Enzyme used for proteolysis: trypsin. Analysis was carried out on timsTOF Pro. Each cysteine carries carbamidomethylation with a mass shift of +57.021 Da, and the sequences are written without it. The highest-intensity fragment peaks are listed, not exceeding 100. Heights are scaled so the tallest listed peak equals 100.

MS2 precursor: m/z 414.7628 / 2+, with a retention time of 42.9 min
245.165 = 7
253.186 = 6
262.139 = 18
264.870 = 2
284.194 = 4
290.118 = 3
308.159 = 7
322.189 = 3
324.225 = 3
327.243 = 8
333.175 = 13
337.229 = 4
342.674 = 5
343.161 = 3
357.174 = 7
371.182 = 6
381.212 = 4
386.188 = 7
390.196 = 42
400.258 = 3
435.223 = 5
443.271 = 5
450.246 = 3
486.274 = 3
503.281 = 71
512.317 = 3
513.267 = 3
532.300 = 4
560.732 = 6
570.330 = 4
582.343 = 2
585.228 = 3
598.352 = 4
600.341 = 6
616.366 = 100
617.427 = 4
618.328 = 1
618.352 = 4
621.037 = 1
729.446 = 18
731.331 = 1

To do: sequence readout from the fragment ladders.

Neutral mass 827.511 Da (precursor m/z 414.7628, 2+).

y ions: C-terminus first, starting mass water plus a proton (19.018):
y2 262.139: +243.121 = a gap that fits D + K, or R + S (order open)
y3 333.175: +71.036 = A
y4 390.196: +57.021 = G
y5 503.281: +113.085 = L/I
y6 616.366: +113.085 = L/I
y7 729.446: +113.080 = L/I
MH+ - last y ion: 99.07 = V

Partial sequence: VLLLGA[gap 243.121]. L stands for leucine or isoleucine, which have the same mass.

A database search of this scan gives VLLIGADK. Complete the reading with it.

243.121: DK, 243.122 by calculation
Calculated mass 827.512 Da; observed 827.511 Da.

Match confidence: 99%
Explained peaks: 262.139 is y2, 284.194 is int LIG, 333.175 is y3, 357.174 is int IGAD, 390.196 is y4, 503.281 is y5, 598.352 is y6-H2O, 616.366 is y6, 729.446 is y7